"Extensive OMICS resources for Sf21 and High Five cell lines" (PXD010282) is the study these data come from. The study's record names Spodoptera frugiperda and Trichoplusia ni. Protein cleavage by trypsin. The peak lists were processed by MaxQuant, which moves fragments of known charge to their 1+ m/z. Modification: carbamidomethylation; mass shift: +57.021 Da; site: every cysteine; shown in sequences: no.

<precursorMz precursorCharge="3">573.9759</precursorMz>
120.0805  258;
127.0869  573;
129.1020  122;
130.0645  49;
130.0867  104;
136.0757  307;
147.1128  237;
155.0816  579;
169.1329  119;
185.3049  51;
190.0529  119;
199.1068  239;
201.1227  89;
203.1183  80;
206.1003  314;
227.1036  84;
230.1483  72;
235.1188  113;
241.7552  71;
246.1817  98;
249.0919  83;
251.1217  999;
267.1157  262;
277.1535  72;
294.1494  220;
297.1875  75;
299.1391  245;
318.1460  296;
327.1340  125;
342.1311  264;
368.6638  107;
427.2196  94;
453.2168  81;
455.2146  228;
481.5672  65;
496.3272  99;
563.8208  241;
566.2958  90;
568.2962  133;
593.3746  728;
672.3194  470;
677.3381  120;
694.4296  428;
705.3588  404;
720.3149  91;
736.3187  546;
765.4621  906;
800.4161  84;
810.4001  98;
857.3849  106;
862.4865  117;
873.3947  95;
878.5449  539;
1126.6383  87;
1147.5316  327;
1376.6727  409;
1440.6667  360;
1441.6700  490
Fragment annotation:
147.1128 y1 +K
246.1817 y2 +V
496.3272 y4 +HL
593.3746 y5 +P
297.1875 y5²⁺
694.4296 y6 +T
765.4621 y7 +A
878.5449 y8 +L
1126.6383 y10 +TM[+15.9949]
563.8208 y10²⁺
155.0816 b2 +GP
318.1460 b3 +Y
129.1020 y1-H2O
130.0867 y1-NH3
677.3381 b6-H2O
672.3194 b12-H2O²⁺
127.0869 a2
568.2962 p-NH3³⁺
199.1068 int TP
235.1188 int PH
249.0919 int TM[+15.9949]
277.1535 int YL
299.1391 int YY-CO
327.1340 int YY
136.0757 Y immonium
Ranked matches:
  GPYYLTM[+15.9949]LATPHLVK (0.99)
PTMs: oxidation on M7 | Theoretical neutral mass: 1718.9066 Da | Precursor mass error: -0.4 ppm | Intensity explained: 51% | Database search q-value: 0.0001 | Observed mass: 1718.906 Da | Order not fixed by the main ion series: G1-P2, Y4-L5, T6-M7, H12-L13